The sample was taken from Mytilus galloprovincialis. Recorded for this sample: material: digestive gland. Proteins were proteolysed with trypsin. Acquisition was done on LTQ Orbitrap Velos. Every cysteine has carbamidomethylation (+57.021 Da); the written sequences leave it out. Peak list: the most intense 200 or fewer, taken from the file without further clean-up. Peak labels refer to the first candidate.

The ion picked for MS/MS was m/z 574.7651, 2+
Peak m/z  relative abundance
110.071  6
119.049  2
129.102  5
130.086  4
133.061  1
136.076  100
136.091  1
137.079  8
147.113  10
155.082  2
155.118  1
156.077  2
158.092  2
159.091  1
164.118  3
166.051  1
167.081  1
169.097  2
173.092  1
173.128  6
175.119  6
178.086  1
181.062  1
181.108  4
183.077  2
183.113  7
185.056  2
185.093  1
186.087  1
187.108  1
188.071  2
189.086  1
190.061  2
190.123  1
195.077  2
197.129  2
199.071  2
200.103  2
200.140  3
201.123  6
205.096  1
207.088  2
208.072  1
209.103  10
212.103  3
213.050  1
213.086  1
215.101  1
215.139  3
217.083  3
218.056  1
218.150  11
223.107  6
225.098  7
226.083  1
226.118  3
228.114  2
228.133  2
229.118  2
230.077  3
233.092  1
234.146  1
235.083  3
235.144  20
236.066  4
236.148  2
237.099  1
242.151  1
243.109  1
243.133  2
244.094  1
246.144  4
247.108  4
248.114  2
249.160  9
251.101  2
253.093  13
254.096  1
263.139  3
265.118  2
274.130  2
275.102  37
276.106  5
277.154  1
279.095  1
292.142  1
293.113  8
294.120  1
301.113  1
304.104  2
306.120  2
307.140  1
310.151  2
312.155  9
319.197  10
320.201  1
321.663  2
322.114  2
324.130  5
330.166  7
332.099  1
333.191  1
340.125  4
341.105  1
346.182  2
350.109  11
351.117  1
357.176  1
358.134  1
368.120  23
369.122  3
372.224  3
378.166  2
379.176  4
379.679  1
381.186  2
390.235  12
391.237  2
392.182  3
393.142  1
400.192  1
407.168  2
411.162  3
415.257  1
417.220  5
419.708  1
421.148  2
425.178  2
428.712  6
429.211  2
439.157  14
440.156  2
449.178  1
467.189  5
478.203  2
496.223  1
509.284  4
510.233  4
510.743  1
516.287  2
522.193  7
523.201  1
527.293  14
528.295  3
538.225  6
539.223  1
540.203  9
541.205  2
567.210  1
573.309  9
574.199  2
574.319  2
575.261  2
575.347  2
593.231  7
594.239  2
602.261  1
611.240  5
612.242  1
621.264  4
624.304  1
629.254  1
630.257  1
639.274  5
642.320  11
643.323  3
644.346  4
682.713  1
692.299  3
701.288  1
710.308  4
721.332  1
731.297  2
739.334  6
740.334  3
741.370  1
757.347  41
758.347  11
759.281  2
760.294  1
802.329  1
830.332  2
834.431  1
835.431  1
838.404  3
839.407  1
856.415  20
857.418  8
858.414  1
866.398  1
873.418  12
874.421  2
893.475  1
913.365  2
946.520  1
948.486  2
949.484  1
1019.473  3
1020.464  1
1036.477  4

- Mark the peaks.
  y1 (147.113), y2 (218.150), y3 (319.197), y4 (390.235), y5 (527.293), y6 (642.320), y6^2 (321.663), y7 (757.347), y7^2 (379.176), y8 (856.415), y8^2 (428.712), y9 (1019.473), b2 (293.113), b3 (392.182), b7 (830.332), y1-H2O (129.102), y1-NH3 (130.086), y2-H2O (200.140), y2-NH3 (201.123), y4-H2O (372.224), y5-H2O (509.284), y6-H2O (624.304), y7-H2O (739.334), y8-H2O (838.404), y8-H2O^2 (419.708), b2-H2O (275.102), b8-H2O (913.365), a2 (265.118), int. AT-H2O (155.082), int. AT (173.092), int. HA-CO (181.108), int. VD-CO (187.108), int. HA (209.103), int. VD (215.101), int. DH-CO (225.098), int. YV-CO (235.144), int. DH (253.093), int. YV (263.139), int. HAT-H2O (292.142), int. HAT (310.151), int. DHA (324.130), int. DDH (368.120), int. YVD (378.166), int. HATA (381.186), int. DHAT (425.178), int. DDHA (439.157), int. VDDH (467.189), imm H (110.071), imm Y (136.076), imm Y iso1 (137.079), int. YV-CO iso1 (236.148), int. DH iso1 (254.096), b2-H2O iso1 (276.106), y3 iso1 (320.201), int. DDH iso1 (369.122), y7^2 iso1 (379.679), y4 iso1 (391.237), y8^2 iso1 (429.211), int. DDHA iso1 (440.156), y5 iso1 (528.295), y6 iso1 (643.323), y7-H2O iso1 (740.334), y7 iso1 (758.347), y8-H2O iso1 (839.407), y8 iso1 (857.418), y8 iso2 (858.414)

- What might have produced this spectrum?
  (ac)-SYVDDHATAK - confident